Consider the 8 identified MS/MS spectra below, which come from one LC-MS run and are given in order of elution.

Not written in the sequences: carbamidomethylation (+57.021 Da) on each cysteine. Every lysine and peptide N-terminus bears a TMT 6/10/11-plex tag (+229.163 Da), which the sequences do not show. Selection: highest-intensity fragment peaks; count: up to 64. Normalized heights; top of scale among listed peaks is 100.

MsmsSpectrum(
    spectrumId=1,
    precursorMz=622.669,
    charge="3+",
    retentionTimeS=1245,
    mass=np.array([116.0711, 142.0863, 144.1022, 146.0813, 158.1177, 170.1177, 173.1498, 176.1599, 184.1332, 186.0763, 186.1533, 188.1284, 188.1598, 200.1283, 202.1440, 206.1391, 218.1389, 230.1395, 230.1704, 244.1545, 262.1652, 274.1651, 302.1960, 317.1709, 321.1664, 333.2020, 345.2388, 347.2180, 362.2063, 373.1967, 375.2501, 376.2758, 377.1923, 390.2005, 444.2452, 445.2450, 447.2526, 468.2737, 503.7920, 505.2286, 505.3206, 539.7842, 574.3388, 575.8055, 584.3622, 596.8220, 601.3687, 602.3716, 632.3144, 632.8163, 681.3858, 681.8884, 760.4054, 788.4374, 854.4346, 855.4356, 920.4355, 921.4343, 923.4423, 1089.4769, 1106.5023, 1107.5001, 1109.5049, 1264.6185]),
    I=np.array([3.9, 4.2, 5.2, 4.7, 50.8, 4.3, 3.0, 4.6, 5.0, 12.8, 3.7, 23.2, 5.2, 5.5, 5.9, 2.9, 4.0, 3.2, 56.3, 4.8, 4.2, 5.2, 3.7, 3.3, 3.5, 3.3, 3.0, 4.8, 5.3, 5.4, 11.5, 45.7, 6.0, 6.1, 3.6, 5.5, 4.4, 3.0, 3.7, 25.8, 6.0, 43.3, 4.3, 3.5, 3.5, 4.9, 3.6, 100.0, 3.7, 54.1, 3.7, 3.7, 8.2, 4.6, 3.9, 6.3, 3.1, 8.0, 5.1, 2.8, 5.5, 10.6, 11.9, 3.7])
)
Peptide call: CDKTDADPEK
Confidence: almost certain, 99%
Formula: C70[13C]12H135N16[15N]3O27S; Backbone bonds with an ion: 6 of 9; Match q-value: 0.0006; Source protein: Translation initiation factor IF-2, mitochondrial (Mtif2, Q91YJ5)
Explained peaks:
230.1704  intact tag
244.1545  y2-H2O(2+)
362.2063  a1
376.2758  y1
390.2005  b1
505.2286  b2
505.3206  y2
539.7842  b5(2+)
574.3388  internal DKT
584.3622  y3-H2O
602.3716  y3
632.8163  b7(2+)
681.3858  y8(2+)
681.8884  y8(2+) M+1
788.4374  y5
1264.6185  b7

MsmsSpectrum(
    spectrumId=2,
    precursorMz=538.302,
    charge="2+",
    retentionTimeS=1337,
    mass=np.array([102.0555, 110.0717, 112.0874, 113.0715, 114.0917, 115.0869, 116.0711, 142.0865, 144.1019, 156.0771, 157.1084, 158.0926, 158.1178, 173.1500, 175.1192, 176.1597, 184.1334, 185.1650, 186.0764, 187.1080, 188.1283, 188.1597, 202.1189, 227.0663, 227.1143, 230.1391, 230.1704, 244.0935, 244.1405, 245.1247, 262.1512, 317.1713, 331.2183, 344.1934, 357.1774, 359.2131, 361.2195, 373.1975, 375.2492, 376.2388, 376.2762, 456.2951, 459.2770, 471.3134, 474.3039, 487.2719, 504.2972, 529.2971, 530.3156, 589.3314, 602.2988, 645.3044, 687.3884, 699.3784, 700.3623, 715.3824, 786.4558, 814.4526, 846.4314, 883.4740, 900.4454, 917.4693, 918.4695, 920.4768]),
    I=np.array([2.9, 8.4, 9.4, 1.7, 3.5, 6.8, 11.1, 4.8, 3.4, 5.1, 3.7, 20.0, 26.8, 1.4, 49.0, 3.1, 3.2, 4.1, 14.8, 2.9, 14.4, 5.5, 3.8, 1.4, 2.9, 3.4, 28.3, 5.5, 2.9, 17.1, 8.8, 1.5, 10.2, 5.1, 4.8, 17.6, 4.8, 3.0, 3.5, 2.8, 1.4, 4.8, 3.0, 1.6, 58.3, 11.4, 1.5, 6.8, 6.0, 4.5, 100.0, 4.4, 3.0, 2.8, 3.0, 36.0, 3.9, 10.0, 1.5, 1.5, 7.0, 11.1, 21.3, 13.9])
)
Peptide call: EQDLVSR
Confidence: almost certain, 99%
Formula: C42[13C]4H79N12[15N]O16; Backbone bonds with an ion: 6 of 6; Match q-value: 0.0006; Source protein: Titin (Ttn, A2ASS6)
Explained peaks:
102.0555  immonium E
112.0874  immonium R-NH3
157.1084  y1-H2O
158.0926  y1-NH3
175.1192  y1
187.1080  internal VS
230.1704  intact tag
244.0935  internal QD
244.1405  y2-H2O
245.1247  y2-NH3
262.1512  y2
331.2183  a1
344.1934  y3-NH3
357.1774  internal QDL
359.2131  b1
361.2195  y3
456.2951  y4-H2O
459.2770  a2
474.3039  y4
487.2719  b2
529.2971  p-H2O(2+)
589.3314  y5
602.2988  b3
687.3884  a4
699.3784  y6-H2O
700.3623  y6-NH3
715.3824  b4
786.4558  a5
814.4526  b5
883.4740  b6-H2O

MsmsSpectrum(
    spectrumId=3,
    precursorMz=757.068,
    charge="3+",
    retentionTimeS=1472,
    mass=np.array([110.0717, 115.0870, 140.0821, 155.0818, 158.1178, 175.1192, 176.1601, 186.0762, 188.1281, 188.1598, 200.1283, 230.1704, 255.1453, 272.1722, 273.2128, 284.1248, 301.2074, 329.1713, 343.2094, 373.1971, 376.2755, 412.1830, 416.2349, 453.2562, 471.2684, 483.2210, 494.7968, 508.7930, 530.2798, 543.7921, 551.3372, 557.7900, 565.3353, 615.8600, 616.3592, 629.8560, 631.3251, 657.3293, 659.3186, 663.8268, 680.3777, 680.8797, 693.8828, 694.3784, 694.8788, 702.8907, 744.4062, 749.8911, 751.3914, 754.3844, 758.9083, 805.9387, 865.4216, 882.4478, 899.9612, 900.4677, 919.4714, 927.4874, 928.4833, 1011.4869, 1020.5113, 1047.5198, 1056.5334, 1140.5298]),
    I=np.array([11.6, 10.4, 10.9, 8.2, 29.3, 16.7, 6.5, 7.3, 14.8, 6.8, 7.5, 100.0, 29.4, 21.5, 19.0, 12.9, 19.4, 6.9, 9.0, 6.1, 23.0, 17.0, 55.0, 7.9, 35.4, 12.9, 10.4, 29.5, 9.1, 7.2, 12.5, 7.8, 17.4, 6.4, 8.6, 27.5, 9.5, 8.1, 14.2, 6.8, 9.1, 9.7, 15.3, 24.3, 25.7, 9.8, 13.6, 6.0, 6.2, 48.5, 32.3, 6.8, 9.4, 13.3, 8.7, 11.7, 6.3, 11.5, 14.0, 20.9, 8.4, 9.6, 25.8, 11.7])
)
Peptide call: ADNEKLEEQPGEQAPR
Confidence: almost certain, 99%
Formula: C90[13C]8H159N25[15N]2O34; Backbone bonds with an ion: 14 of 15; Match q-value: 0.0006; Source protein: Hepatoma-derived growth factor-related protein 2 (Hdgfl2, Q3UMU9)
Explained peaks:
155.0818  internal PG
175.1192  y1
230.1704  intact tag
255.1453  y2-NH3
272.1722  y2
273.2128  a1
284.1248  internal PGE
301.2074  b1
329.1713  y6(2+)
343.2094  y3
412.1830  internal EQPG
416.2349  b2
453.2562  y4-H2O
471.2684  y4
483.2210  internal PGEQA
508.7930  b5(2+)
530.2798  b3
565.3353  b6(2+)
629.8560  b7(2+)
631.3251  a4
657.3293  y6
659.3186  b4
694.3784  b8(2+)
694.8788  b8(2+) M+1
749.8911  b9-NH3(2+)
751.3914  p-NH3(3+)
754.3844  y7
805.9387  y12(2+)
865.4216  y8-NH3
882.4478  y8
899.9612  b12(2+)
900.4677  b12(2+) M+1
927.4874  y14(2+)
1011.4869  y9
1140.5298  y10

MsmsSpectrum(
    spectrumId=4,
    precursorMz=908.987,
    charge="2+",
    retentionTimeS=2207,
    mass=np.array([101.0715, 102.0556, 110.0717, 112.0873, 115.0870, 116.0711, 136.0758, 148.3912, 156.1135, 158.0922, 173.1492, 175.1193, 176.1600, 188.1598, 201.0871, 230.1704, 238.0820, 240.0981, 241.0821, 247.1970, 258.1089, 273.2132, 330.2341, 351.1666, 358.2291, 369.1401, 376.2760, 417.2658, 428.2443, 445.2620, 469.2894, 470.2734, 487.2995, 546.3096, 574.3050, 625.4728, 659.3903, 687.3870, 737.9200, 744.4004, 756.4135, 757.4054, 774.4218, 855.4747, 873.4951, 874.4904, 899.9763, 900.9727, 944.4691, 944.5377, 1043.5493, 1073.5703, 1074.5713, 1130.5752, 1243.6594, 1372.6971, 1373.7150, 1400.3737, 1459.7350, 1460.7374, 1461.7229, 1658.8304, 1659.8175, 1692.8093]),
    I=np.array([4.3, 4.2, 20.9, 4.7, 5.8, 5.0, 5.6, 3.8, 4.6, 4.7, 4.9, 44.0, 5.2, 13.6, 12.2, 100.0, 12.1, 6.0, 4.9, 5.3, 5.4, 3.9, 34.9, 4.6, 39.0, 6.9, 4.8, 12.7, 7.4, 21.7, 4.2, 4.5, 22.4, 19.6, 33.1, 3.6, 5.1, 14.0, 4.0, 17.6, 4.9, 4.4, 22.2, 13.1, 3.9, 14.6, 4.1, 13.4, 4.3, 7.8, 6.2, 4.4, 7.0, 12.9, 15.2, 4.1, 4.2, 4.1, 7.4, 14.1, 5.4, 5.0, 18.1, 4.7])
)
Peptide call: QSELSVAEQEQALR
Confidence: almost certain, 99%
Formula: C73[13C]4H130N21[15N]O28; Backbone bonds with an ion: 9 of 13; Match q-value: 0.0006; Source protein: Coiled-coil domain-containing protein 22 (Ccdc22, Q9JIG7)
Explained peaks:
101.0715  immonium Q
102.0556  immonium E
112.0873  immonium R-NH3
158.0922  y1-NH3
175.1193  y1
201.0871  internal AE
230.1704  intact tag
240.0981  internal EQ-H2O
258.1089  internal EQ
330.2341  a1
358.2291  b1
417.2658  a2
445.2620  b2
469.2894  y4-H2O
470.2734  y4-NH3
487.2995  y4
546.3096  a3
574.3050  b3
659.3903  a4
687.3870  b4
744.4004  y6
756.4135  b5-H2O
774.4218  b5
855.4747  b6-H2O
873.4951  b6
899.9763  p-H2O(2+)
1043.5493  y9
1073.5703  b8
1130.5752  y10
1243.6594  y11
1372.6971  y12
1459.7350  y13

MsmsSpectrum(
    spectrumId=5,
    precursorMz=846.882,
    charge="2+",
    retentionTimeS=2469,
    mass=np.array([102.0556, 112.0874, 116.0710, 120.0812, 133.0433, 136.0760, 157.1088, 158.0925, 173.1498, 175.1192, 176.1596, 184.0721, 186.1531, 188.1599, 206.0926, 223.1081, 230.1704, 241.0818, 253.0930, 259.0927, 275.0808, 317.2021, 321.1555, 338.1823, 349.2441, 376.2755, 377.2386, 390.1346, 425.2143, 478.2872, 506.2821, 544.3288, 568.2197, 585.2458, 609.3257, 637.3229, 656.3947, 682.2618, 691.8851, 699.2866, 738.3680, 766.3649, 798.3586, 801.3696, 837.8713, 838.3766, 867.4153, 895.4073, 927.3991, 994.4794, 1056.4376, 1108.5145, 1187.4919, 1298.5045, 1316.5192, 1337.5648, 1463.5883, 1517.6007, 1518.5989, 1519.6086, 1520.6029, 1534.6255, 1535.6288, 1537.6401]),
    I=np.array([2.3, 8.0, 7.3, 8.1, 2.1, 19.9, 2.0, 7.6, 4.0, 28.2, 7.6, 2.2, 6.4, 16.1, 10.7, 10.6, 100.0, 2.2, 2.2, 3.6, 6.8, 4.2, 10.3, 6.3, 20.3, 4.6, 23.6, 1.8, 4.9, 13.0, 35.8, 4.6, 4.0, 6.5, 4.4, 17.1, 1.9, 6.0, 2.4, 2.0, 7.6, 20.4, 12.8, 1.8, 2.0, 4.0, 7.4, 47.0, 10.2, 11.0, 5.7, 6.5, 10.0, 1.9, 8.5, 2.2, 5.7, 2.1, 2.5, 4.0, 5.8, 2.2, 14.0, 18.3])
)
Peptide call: FEMEEVNCSYR
Confidence: almost certain, 99%
Formula: C69[13C]4H110N17[15N]O24S2; Backbone bonds with an ion: 10 of 10; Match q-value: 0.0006; Source protein: Isoform 3 of Titin (Ttn, A2ASS6-3)
Explained peaks:
102.0556  immonium E
112.0874  immonium R-NH3
120.0812  immonium F
133.0433  immonium C(cam)
136.0760  immonium Y
157.1088  y1-H2O
158.0925  y1-NH3
175.1192  y1
230.1704  intact tag
241.0818  internal EE-H2O
259.0927  internal EE
275.0808  internal NC
321.1555  y2-NH3
338.1823  y2
349.2441  a1
377.2386  b1
390.1346  internal EME
425.2143  y3
478.2872  a2
506.2821  b2
568.2197  y4-NH3
585.2458  y4
609.3257  a3
637.3229  b3
682.2618  y5-NH3
699.2866  y5
738.3680  a4
766.3649  b4
798.3586  y6
837.8713  p-H2O(2+)
838.3766  p-NH3(2+)
867.4153  a5
895.4073  b5
927.3991  y7
994.4794  b6
1056.4376  y8
1108.5145  b7
1187.4919  y9
1298.5045  y10-H2O
1316.5192  y10
1337.5648  b9-H2O

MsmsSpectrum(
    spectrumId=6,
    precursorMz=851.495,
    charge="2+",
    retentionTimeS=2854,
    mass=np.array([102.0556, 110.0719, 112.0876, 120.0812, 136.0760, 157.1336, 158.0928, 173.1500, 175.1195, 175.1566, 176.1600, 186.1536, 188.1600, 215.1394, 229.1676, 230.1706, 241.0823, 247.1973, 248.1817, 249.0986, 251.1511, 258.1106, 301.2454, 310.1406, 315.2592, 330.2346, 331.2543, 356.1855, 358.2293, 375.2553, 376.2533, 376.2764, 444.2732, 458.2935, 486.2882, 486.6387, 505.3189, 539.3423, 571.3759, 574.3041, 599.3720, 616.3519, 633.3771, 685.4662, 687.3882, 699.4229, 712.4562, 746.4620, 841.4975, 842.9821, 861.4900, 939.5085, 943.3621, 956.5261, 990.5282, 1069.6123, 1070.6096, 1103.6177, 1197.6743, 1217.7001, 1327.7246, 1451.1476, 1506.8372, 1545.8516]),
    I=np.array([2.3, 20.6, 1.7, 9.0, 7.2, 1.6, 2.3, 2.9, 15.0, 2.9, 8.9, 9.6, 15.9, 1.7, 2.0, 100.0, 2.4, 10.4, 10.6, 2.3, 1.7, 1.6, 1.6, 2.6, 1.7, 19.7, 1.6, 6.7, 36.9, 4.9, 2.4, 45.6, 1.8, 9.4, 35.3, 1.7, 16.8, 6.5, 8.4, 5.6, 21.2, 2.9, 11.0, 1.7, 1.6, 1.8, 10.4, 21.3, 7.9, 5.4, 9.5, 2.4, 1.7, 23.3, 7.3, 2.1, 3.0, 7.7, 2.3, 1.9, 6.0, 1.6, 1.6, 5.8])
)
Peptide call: QQLLEDLQEK
Confidence: almost certain, 99%
Formula: C69[13C]8H130N16[15N]2O24; Backbone bonds with an ion: 9 of 9; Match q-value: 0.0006; Source protein: Phosphodiesterase 4D interacting protein (myomegalin) (Pde4dip, G3X9L9)
Explained peaks:
102.0556  immonium E
230.1706  intact tag
258.1106  internal QE
330.2346  a1
358.2293  b1
376.2764  y1
458.2935  a2
486.2882  b2
505.3189  y2
571.3759  a3
599.3720  b3
616.3519  y3-NH3
633.3771  y3
712.4562  b4
746.4620  y4
841.4975  b5
842.9821  p-NH3(2+)
861.4900  y5
939.5085  b6-NH3
956.5261  b6
990.5282  y6
1069.6123  b7
1103.6177  y7
1197.6743  b8
1327.7246  y9-NH3

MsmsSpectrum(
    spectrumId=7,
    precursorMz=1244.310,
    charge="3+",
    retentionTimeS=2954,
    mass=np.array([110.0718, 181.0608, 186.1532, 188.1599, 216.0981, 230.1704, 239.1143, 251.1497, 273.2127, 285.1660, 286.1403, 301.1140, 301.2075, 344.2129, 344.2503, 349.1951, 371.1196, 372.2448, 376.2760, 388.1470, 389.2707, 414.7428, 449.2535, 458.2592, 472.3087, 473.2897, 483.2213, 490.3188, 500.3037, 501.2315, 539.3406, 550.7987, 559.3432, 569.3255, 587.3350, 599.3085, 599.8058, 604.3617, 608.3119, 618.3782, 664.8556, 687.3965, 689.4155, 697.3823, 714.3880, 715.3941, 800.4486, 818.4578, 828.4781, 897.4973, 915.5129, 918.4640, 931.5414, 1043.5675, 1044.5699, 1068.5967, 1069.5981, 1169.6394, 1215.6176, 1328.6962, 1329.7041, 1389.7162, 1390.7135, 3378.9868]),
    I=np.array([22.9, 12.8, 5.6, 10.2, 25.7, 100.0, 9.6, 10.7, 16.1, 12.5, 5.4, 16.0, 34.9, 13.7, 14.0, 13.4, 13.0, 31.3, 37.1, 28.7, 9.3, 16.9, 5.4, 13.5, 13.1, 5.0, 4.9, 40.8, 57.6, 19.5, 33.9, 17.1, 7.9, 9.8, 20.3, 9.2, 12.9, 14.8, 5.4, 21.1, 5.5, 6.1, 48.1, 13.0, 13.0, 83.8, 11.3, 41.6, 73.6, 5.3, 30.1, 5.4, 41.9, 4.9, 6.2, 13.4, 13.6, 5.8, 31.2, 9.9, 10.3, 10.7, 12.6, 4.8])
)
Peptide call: AAIANLCIGDLITAIDGEDTSSMTHLEAQNK
Confidence: highly likely, 90%
Formula: C152[13C]8H266N40[15N]2O55S2; Backbone bonds with an ion: 10 of 30; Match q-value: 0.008; Source protein: PDZ and LIM domain protein 1 (Pdlim1, O70400)
Explained peaks:
110.0718  immonium H
230.1704  intact tag
273.2127  a1
286.1403  internal IGD
301.2075  b1
344.2503  a2
372.2448  b2
376.2760  y1
472.3087  y2-H2O
473.2897  y2-NH3
490.3188  y2
618.3782  y3
689.4155  y4
800.4486  y5-H2O
818.4578  y5
931.5414  y6
1068.5967  y7
1069.5981  y7 M+1
1169.6394  y8

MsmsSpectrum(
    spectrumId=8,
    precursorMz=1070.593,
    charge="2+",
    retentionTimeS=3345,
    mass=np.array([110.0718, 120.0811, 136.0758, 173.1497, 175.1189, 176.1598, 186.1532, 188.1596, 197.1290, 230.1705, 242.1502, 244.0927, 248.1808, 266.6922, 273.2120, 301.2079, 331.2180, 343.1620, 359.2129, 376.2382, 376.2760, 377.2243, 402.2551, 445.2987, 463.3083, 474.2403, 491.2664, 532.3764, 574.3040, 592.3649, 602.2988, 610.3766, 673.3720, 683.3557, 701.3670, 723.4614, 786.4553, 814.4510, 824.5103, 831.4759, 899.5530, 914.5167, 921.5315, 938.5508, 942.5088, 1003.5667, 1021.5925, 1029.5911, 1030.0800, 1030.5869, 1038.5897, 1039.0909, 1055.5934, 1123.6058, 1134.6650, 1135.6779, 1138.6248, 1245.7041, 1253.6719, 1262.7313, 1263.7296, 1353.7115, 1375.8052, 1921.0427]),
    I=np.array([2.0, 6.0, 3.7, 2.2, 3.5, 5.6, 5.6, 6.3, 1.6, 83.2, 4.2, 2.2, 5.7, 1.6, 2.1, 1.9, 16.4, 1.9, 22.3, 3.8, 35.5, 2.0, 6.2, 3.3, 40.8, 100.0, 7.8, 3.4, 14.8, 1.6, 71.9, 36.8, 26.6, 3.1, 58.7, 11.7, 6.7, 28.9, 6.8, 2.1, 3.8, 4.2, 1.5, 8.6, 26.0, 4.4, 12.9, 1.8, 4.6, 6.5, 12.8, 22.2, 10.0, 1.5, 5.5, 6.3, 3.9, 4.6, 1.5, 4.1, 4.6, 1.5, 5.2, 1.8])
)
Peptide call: EDQVIQLM[Oxidation]NTIFSK
Confidence: almost certain, 99%
Formula: C89[13C]8H160N20[15N]2O29S; Backbone bonds with an ion: 13 of 13; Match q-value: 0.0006; Source protein: Dolichyl-diphosphooligosaccharide--protein glycosyltransferase subunit 2 (Rpn2, Q9DBG6)
Explained peaks:
120.0811  immonium F
230.1705  intact tag
242.1502  internal IQ
244.0927  internal DQ
331.2180  a1
343.1620  internal DQV
359.2129  b1
376.2760  y1
445.2987  y2-H2O
463.3083  y2
474.2403  b2
574.3040  a3
592.3649  y3-H2O
602.2988  b3
610.3766  y3
673.3720  a4
683.3557  b4-H2O
701.3670  b4
723.4614  y4
786.4553  a5
814.4510  b5
824.5103  y5
914.5167  a6
921.5315  y6-NH3
938.5508  y6
942.5088  b6
1021.5925  y7-CH4SO
1038.5897  p-CH4SO(2+)
1039.0909  p-CH4SO(2+) M+1
1055.5934  b7
1134.6650  y8-CH4SO
1135.6779  y8-CH4SO M+1
1138.6248  b8-CH4SO
1262.7313  y9-CH4SO
1263.7296  y9-CH4SO M+1

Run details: Sampled organism(s): Mus musculus. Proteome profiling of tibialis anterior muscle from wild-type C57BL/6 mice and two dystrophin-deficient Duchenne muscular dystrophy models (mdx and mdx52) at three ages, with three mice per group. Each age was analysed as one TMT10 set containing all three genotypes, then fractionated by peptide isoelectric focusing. Conditions of this sample: strain: C57BL/6 background; material: tibialis anterior muscle; health: mixed: healthy and Duchenne muscular dystrophy models; time: 80 weeks of age; multiplexed genotypes: wild type, mdx, mdx52 (3 mice each); fraction: IEF fraction 32. The enzyme used for digestion was trypsin. Acquisition: HCD on Q Exactive.